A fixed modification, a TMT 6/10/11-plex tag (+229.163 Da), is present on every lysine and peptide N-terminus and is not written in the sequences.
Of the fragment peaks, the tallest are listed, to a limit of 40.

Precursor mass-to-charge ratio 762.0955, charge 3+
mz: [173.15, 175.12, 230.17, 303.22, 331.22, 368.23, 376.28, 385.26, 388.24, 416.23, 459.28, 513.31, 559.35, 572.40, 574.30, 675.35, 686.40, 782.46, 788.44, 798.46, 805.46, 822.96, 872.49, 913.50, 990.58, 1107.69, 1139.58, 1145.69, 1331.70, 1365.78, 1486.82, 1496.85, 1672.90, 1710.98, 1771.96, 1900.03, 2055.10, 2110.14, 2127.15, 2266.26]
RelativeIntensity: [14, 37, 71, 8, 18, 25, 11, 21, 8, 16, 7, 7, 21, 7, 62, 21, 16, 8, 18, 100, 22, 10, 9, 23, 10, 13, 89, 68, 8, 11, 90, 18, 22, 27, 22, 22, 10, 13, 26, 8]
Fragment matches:
ion	m/z
y6	798.46
b9	1486.82
y9	1139.58
cleaved tag	230.17
b6	1145.69
b3	574.30
y1	175.12
y12	1710.98
y3-NH3	368.23
b11	1771.96
b10	1672.90
y11++	805.46
b12	1900.03
y3	385.26
b4	675.35
y10	1496.85
b5	788.44
b1	331.22
b8++	686.40
a1	303.22
y4	513.31
int(TLK)	572.40
b2	459.28
Interpretation: TQDTLKPEDWVQPLR (0.99)
Modifications: only the fixed ones
Molecular formula: C97[13C]8H168N24[15N]2O30
Calculated mass: 2283.2629 Da
Explained intensity: 78%
Bond coverage: 12 of 14
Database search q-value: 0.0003
Source protein: Nucleolar protein 1 (NOP2, A0A8I3Q5B1)
Species: Canis lupus
Neutral mass: 2283.265 Da
Stretches of unproven order: P7-E8, P13-L14

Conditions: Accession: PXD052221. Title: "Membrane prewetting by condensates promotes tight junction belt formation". Sample origin: Canis lupus familiaris. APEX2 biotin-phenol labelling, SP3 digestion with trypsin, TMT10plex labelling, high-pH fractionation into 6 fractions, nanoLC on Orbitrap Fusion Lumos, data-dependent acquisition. Conditions of this sample: strain: MDCK-II. enzyme=trypsin. These spectra were measured on Orbitrap Fusion Lumos.